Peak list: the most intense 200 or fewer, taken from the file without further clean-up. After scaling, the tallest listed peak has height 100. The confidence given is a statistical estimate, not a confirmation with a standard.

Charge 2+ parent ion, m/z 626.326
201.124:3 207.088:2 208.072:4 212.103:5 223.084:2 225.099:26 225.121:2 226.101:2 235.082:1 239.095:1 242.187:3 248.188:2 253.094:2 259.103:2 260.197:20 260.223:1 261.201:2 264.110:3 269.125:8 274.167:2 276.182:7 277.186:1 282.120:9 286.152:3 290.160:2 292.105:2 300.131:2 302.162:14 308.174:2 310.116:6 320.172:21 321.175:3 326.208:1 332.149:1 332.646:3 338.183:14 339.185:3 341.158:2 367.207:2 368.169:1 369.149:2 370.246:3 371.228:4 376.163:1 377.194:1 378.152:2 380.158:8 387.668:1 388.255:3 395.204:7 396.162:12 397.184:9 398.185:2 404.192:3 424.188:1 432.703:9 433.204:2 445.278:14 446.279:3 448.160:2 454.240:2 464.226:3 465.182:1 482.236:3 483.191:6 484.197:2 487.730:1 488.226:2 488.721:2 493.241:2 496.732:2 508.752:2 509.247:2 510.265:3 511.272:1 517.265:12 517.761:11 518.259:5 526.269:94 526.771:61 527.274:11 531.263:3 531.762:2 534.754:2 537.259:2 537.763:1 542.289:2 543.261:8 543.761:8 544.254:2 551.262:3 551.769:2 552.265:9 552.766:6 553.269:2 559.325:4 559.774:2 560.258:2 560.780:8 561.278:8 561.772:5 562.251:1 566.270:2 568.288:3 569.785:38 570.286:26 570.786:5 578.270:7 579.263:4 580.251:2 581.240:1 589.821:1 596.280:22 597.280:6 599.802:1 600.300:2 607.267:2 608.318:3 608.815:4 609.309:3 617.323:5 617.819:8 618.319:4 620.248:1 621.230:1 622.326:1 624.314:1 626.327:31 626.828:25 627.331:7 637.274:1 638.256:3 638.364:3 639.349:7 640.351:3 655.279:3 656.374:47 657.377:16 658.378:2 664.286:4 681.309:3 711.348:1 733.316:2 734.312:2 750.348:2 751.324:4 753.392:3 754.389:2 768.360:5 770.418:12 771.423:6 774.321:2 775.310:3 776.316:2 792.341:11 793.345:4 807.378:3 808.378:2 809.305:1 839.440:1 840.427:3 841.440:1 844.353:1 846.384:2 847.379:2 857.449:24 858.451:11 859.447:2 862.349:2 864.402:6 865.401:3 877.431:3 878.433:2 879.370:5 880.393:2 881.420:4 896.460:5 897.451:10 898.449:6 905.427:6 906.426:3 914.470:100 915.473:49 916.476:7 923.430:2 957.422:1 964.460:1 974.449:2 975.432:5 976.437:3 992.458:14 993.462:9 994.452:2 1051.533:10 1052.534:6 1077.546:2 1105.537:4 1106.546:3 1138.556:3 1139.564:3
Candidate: ISHGSNPNGQLK
Confidence: 0.99
Mods: none
Intensity explained: 77%
Cleavages seen: 11 of 11
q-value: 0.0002
Source protein: Apolipophorin isoform X1 (LOC113521068, A0A6J1X726)
Organism: Galleria mellonella
Observed mass: 1250.637 Da
Residues whose order the peaks leave open: none
Fragment assignments: 260.197 (y2) | 388.255 (y3) | 445.278 (y4) | 559.325 (y5) | 656.374 (y6) | 770.418 (y7) | 857.449 (y8) | 914.470 (y9) | 1051.533 (y10) | 526.269 (y10^2+) | 1138.556 (y11) | 569.785 (y11^2+) | 201.124 (b2) | 338.183 (b3) | 395.204 (b4) | 482.236 (b5) | 596.280 (b6) | 807.378 (b8) | 404.192 (b8^2+) | 864.402 (b9) | 432.703 (b9^2+) | 992.458 (b10) | 496.732 (b10^2+) | 1105.537 (b11) | 242.187 (y2-H2O) | 370.246 (y3-H2O) | 371.228 (y3-NH3) | 542.289 (y5-NH3) | 639.349 (y6-NH3) | 753.392 (y7-NH3) | 839.440 (y8-H2O) | 840.427 (y8-NH3) | 896.460 (y9-H2O) | 897.451 (y9-NH3) | 517.265 (y10-H2O^2+) | 560.780 (y11-H2O^2+) | 320.172 (b3-H2O) | 377.194 (b4-H2O) | 464.226 (b5-H2O) | 578.270 (b6-H2O) | 846.384 (b9-H2O) | 424.188 (b9-NH3^2+) | 974.449 (b10-H2O) | 975.432 (b10-NH3) | 487.730 (b10-H2O^2+) | 367.207 (a4) | 454.240 (a5) | 568.288 (a6) | 964.460 (a10) | 1077.546 (a11) | 617.323 (prec-H2O^2+) | 617.819 (prec-NH3^2+) | 626.327 (prec^2+) | 207.088 (int(SH-H2O)) | 212.103 (int(NP)) | 225.099 (int(SH)) | 259.103 (int(GSN)) | 264.110 (int(SHG-H2O)) | 269.125 (int(PNG)) | 282.120 (int(SHG)) | 300.131 (int(NGQ)) | 396.162 (int(HGSN)) | 397.184 (int(PNGQ)) | 510.265 (int(PNGQL)) | 226.101 (int(SH) isotope) | 261.201 (y2 isotope) | 321.175 (b3-H2O isotope) | 339.185 (b3 isotope) | 398.185 (int(PNGQ) isotope) | 433.204 (b9^2+ isotope) | 446.279 (y4 isotope) | 511.272 (int(PNGQL) isotope) | 526.771 (y10^2+ isotope) | 527.274 (y10^2+ 2nd isotope) | 561.278 (y11-H2O^2+ isotope) | 570.286 (y11^2+ isotope) | 570.786 (y11^2+ 2nd isotope) | 597.280 (b6 isotope) | 618.319 (prec-NH3^2+ isotope) | 626.828 (prec^2+ isotope) | 627.331 (prec^2+ 2nd isotope) | 640.351 (y6-NH3 isotope) | 657.377 (y6 isotope) | 658.378 (y6 2nd isotope) | 754.389 (y7-NH3 isotope) | 771.423 (y7 isotope) | 808.378 (b8 isotope) | 858.451 (y8 isotope) | 859.447 (y8 2nd isotope) | 865.401 (b9 isotope) | 898.449 (y9-NH3 isotope) | 915.473 (y9 isotope) | 916.476 (y9 2nd isotope) | 976.437 (b10-NH3 isotope) | 993.462 (b10 isotope) | 1052.534 (y10 isotope) | 1106.546 (b11 isotope) | 1139.564 (y11 isotope)

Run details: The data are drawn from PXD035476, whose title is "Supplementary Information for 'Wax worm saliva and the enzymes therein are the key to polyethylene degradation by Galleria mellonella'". Sample species: Galleria mellonella. Saliva diluted in Tris-Cl/NaCl/DTT/glycerol buffer; tryptic peptides separated on Easy-nLC 1000 with PepMap C18 (15 cm), 60 min gradient; Q Exactive HF, data-dependent top-15 HCD, positive mode; Sequest/Proteome Discoverer search. Recorded for this sample: material: saliva; time: larva; medium: beeswax. Enzyme used for proteolysis: trypsin. Spectrometer: Q Exactive HF.